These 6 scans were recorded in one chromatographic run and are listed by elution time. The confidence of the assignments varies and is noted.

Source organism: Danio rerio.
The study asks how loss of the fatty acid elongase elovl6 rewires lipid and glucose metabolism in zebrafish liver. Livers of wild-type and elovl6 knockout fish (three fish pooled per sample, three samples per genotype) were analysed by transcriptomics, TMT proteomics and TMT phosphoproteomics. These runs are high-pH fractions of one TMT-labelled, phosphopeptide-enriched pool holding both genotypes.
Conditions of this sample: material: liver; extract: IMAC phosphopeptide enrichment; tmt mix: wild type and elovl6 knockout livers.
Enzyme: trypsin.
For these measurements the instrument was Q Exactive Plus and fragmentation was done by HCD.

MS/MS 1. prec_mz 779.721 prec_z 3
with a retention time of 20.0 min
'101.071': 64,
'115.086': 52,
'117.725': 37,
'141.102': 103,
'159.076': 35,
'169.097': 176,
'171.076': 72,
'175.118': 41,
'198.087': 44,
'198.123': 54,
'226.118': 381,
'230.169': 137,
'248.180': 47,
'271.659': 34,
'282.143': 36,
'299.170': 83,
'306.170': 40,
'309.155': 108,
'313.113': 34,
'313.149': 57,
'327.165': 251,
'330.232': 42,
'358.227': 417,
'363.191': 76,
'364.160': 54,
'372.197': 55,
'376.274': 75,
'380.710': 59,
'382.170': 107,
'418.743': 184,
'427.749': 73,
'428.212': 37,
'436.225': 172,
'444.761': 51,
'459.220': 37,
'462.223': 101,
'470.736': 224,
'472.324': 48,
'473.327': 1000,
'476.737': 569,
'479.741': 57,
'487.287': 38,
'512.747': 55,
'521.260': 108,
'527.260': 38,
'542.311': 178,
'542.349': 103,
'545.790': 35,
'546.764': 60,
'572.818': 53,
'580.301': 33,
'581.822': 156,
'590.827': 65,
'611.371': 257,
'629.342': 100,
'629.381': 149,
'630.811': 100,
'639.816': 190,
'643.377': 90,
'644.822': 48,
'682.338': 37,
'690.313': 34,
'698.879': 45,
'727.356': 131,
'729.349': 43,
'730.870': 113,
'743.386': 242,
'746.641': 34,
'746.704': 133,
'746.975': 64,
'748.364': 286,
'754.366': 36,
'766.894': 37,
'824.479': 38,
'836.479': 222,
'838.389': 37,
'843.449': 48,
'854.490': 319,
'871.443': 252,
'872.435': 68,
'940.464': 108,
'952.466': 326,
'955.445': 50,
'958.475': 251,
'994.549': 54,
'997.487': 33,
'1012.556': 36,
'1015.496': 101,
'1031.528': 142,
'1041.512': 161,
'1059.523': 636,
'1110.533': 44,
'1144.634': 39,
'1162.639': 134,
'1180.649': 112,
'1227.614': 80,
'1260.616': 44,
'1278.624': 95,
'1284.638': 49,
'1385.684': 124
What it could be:
#1 [TMT6plex]-QPSSNQSTPAGTPQSS[Phospho]PK[TMT6plex], very likely
#2 [TMT6plex]-QPSSNQSTPAGTPQS[Phospho]SPK[TMT6plex], long shot
Localization is not certain.
Monoisotopic mass: 2336.1415 Da
Cleavages seen: 14 of 17
Precursor neutral mass: 2336.141 Da
Peak identities (top candidate):
376.27,y_1
473.33,y_2
727.36,y_4
428.21,y_5 2+
952.47,y_6
476.74,y_6 2+
527.26,y_7 2+
1110.53,y_8
1278.62,y_10
639.82,y_10 2+
358.23,b_1
542.31,b_3
629.34,b_4
743.39,b_5
871.44,b_6
958.48,b_7
1059.52,b_8
1227.61,b_10
1284.64,b_11
1385.68,b_12
542.35,y_3-H3PO4
629.38,y_4-H3PO4
838.39,y_5-NH3
854.49,y_6-H3PO4
427.75,y_6-H3PO4 2+
1012.56,y_8-H3PO4
546.76,y_8-H2O 2+
1180.65,y_10-H3PO4
1260.62,y_10-H2O
590.83,y_10-H3PO4 2+
630.81,y_10-H2O 2+
940.46,b_7-H2O
1041.51,b_8-H2O
330.23,a_1
843.45,a_6
1031.53,a_8
141.10,PA-CO internal
159.08,GT internal
169.10,PA internal
198.12,PQ-CO internal
226.12,PQ internal
309.16,TPQ-H2O internal
313.15,PQS internal
327.17,TPQ internal
101.07,imm. Q
230.17,intact tag

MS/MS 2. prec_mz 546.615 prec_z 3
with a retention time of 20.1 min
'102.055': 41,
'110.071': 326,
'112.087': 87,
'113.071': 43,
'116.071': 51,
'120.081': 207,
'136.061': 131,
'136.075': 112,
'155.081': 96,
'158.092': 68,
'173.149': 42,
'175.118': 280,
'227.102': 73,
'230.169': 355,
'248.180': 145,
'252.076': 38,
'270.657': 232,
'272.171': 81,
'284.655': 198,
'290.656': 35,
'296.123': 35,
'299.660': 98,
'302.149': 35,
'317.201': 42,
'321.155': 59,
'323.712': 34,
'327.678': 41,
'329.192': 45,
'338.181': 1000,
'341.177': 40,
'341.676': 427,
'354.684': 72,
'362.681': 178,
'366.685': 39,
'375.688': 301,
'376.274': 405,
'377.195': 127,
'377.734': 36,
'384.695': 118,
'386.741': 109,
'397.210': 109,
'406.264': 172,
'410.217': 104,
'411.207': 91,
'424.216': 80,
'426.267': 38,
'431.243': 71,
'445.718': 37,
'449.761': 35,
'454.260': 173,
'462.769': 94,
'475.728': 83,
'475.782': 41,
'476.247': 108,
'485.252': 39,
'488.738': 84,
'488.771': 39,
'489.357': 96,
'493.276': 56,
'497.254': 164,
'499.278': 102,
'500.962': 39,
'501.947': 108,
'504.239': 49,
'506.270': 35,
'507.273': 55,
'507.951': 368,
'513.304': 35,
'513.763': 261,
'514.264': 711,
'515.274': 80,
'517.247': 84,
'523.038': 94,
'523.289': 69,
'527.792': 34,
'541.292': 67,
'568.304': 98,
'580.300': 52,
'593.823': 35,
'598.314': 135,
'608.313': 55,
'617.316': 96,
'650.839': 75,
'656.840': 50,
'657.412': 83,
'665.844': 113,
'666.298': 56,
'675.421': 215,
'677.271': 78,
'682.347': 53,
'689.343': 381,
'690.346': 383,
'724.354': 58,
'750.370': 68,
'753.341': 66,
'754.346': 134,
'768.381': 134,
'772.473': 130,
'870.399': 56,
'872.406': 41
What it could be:
#1 [TMT6plex]-SHSGT[Phospho]SPEGLK[TMT6plex], likely
#2 [TMT6plex]-SHSGTS[Phospho]PEGLK[TMT6plex], long shot
Localization is not certain.
Precursor neutral mass: 1636.823 Da
Peak identities (top candidate):
376.27,y_1
489.36,y_2
675.42,y_4
772.47,y_5
386.74,y_5 2+
317.20,b_1
454.26,b_2
541.29,b_3
598.31,b_4
299.66,b_4 2+
657.41,y_4-H2O
377.73,y_5-H2O 2+
580.30,b_4-H2O
290.66,b_4-H2O 2+
341.18,b_5-H3PO4 2+
768.38,b_6-H3PO4
384.70,b_6-H3PO4 2+
426.27,a_2
102.06,imm. E
110.07,imm. H
230.17,intact tag

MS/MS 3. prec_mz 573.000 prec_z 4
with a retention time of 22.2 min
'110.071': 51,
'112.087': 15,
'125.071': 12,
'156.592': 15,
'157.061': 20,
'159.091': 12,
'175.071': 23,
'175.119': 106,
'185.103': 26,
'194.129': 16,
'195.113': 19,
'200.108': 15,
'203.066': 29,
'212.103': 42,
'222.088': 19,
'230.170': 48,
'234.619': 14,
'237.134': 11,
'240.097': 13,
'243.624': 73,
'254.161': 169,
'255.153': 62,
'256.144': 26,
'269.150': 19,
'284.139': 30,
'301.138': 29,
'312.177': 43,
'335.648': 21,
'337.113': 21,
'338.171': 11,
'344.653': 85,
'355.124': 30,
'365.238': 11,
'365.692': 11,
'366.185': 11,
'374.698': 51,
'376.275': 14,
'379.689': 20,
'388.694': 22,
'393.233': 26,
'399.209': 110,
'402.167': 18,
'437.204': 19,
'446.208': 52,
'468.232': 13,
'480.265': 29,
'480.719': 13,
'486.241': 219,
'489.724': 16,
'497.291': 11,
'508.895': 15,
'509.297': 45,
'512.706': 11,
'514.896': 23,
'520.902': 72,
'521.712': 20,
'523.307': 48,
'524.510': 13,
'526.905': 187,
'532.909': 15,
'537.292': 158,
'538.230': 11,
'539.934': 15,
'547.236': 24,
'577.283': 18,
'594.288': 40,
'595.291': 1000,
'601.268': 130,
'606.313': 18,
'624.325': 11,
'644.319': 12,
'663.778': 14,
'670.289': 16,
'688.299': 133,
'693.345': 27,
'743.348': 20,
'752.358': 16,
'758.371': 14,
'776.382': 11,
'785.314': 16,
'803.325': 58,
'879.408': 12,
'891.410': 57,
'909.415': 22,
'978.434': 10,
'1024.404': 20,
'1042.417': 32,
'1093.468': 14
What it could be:
#1 [TMT6plex]-YSDPRPWS[Phospho]STDSDSSHR, toss-up
#2 [TMT6plex]-YSDPRPWSS[Phospho]TDSDSSHR, toss-up
#3 [TMT6plex]-YSDPRPWSST[Phospho]DSDSSHR, long shot
Localization is not certain.
Precursor neutral mass: 2287.971 Da
Peak identities (top candidate):
175.12,y_1
312.18,y_2
156.59,y_2 2+
399.21,y_3
200.11,y_3 2+
486.24,y_4
243.62,y_4 2+
601.27,y_5
301.14,y_5 2+
688.30,y_6
344.65,y_6 2+
803.33,y_7
402.17,y_7 2+
393.23,b_1
480.27,b_2
595.29,b_3
468.23,y_4-H2O
234.62,y_4-H2O 2+
670.29,y_6-H2O
335.65,y_6-H2O 2+
785.31,y_7-H2O
577.28,b_3-H2O
644.32,b_9-H3PO4 2+
752.36,b_11-H3PO4 2+
365.24,a_1
157.06,SS-H2O internal
175.07,SS internal
203.07,SD internal
254.16,PR internal
256.14,PW-CO internal
284.14,PW internal
537.29,PRPW internal
110.07,imm. H
112.09,imm. R-NH3
159.09,imm. W
230.17,intact tag

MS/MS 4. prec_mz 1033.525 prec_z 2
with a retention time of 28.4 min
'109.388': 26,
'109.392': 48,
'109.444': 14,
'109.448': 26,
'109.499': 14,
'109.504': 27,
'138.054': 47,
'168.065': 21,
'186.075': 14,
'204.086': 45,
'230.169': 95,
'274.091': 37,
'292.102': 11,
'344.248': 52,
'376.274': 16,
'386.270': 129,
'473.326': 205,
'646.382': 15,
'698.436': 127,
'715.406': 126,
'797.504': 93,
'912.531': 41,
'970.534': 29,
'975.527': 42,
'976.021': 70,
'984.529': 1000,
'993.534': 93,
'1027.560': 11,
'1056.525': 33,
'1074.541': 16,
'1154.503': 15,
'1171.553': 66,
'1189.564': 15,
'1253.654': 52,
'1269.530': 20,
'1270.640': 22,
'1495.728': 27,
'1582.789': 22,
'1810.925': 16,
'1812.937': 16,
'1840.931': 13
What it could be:
#1 [TMT6plex]-RPYS[Phospho]PEDDVPQPK[TMT6plex], near certain
Monoisotopic mass: 2065.0287 Da
Cleavages seen: 9 of 12
Precursor neutral mass: 2065.035 Da
Peak identities:
376.27,y_1
473.33,y_2
698.44,y_4
797.50,y_5
912.53,y_6
1027.56,y_7
1253.65,y_9
386.27,b_1
646.38,b_3
1154.50,b_7
1269.53,b_8
1582.79,y_12-H3PO4
715.41,b_4-H3PO4
1056.53,b_7-H3PO4
1171.55,b_8-H3PO4
1495.73,b_11-H3PO4
984.53,precursor-H3PO4 2+
230.17,intact tag

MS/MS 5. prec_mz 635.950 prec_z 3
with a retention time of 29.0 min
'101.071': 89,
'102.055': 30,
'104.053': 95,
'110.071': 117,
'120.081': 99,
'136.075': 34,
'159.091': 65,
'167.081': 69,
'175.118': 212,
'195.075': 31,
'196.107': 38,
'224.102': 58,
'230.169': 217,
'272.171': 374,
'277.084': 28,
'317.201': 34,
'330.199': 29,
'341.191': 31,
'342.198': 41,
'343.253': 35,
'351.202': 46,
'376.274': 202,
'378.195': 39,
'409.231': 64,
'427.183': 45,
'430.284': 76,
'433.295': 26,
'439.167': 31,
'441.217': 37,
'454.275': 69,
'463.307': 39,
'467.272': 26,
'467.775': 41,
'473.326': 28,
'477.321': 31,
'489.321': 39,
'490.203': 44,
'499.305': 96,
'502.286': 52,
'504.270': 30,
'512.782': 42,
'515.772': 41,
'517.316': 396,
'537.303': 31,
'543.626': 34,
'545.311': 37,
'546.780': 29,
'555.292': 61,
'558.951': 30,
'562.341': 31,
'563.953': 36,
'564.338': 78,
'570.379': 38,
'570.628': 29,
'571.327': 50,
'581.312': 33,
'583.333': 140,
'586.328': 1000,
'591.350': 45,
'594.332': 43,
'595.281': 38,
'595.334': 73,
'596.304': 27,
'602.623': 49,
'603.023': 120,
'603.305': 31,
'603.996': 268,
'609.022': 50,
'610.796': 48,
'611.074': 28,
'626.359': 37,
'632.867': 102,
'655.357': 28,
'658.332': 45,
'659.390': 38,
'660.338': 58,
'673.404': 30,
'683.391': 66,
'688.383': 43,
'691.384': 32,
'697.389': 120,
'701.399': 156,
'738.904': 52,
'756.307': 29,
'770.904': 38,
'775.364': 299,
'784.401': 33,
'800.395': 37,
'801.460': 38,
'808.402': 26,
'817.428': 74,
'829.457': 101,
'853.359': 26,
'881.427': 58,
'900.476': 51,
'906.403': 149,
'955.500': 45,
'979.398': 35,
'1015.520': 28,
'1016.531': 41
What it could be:
#1 [TMT6plex]-LSSPSQGS[Phospho]PGM[Oxidation]LS[Phospho]PR, near certain
Monoisotopic mass: 1904.8307 Da
Cleavages seen: 10 of 14
Precursor neutral mass: 1904.828 Da
Peak identities:
175.12,y_1
272.17,y_2
439.17,y_3
756.31,y_6
853.36,y_7
427.18,y_7 2+
343.25,b_1
430.28,b_2
517.32,b_3
701.40,b_5
829.46,b_6
341.19,y_3-H3PO4
454.28,y_4-H3PO4
658.33,y_6-H3PO4
378.20,y_7-H3PO4 2+
979.40,y_9-H3PO4
490.20,y_9-H3PO4 2+
499.31,b_3-H2O
683.39,b_5-H2O
955.50,b_8-H3PO4
489.32,a_3
673.40,a_5
801.46,a_6
101.07,imm. Q
104.05,imm. M
230.17,intact tag

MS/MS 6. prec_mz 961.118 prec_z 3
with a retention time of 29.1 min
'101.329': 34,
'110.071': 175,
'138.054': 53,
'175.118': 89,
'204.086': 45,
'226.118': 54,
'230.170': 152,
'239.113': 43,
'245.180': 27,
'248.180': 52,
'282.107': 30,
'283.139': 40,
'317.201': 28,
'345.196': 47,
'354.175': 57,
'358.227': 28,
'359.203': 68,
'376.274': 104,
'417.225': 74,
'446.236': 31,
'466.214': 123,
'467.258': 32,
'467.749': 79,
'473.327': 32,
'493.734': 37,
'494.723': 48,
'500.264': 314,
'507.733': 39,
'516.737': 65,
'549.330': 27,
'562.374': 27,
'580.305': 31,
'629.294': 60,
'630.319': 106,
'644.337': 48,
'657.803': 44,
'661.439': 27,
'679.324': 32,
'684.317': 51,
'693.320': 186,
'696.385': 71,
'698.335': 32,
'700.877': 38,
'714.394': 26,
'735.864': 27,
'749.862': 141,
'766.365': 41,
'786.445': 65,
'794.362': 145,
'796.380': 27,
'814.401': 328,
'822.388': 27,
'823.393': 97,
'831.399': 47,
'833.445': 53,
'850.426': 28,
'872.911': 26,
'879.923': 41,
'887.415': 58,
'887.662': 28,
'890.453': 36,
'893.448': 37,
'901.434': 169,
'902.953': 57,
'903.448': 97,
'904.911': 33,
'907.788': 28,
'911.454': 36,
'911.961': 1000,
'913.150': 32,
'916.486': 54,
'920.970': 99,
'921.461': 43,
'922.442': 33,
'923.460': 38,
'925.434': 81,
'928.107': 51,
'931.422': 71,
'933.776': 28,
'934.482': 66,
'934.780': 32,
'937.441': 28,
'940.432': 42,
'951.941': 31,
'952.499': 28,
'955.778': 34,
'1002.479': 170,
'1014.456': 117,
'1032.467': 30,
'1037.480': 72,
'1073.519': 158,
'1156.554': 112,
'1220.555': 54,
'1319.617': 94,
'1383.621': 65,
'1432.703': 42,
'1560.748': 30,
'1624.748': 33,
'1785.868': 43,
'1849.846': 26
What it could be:
#1 [TMT6plex]-SNS[Phospho]PVHTPQGALYM[Oxidation]ATSPSPSSPSR, near certain
Monoisotopic mass: 2880.3316 Da
Cleavages seen: 17 of 24
Precursor neutral mass: 2880.332 Da
Peak identities:
175.12,y_1
359.20,y_3
446.24,y_4
630.32,y_6
814.40,y_8
901.43,y_9
1002.48,y_10
1073.52,y_11
1220.56,y_12
1383.62,y_13
1624.75,y_16
925.43,y_18 2+
317.20,b_1
794.36,b_5
931.42,b_6
466.21,b_6 2+
1032.47,b_7
516.74,b_7 2+
629.29,b_9 2+
657.80,b_10 2+
693.32,b_11 2+
749.86,b_12 2+
831.40,b_13 2+
904.91,b_14 2+
940.43,b_15 2+
1156.55,y_12-CH4SO
1319.62,y_13-CH4SO
1432.70,y_14-CH4SO
1785.87,y_18-CH4SO
500.26,b_3-H3PO4
696.39,b_5-H3PO4
833.45,b_6-H3PO4
417.23,b_6-H3PO4 2+
1014.46,b_7-H2O
467.75,b_7-H3PO4 2+
507.73,b_7-H2O 2+
580.31,b_9-H3PO4 2+
644.34,b_11-H3PO4 2+
684.32,b_11-H2O 2+
700.88,b_12-H3PO4 2+
822.39,b_13-H2O 2+
766.37,a_5
226.12,PQ internal
239.11,HT internal
283.14,PQG internal
354.18,PQGA internal
467.26,PQGAL internal
110.07,imm. H
230.17,intact tag